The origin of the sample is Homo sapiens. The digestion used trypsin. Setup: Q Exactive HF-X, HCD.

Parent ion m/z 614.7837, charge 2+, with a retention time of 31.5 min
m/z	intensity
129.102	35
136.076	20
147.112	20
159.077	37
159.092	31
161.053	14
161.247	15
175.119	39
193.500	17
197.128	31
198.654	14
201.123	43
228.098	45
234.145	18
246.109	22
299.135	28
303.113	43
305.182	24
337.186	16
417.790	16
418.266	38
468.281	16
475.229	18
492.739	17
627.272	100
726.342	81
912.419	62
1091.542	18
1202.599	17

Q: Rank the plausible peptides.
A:
#1 TGSAWVSSYDR	99%

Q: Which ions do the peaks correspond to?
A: [(136.076, "immonium Y"), (159.077, "b2"), (159.092, "immonium W"), (175.119, "y1"), (228.098, "b3-18"), (246.109, "b3"), (299.135, "b4-18"), (627.272, "y5"), (726.342, "y6"), (912.419, "y7")]

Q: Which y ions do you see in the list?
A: y1, y5, y6 and y7.

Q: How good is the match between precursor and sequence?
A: A theoretical m/z of 614.7833 puts the error at +0.7 ppm.

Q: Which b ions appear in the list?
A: b2 and b3.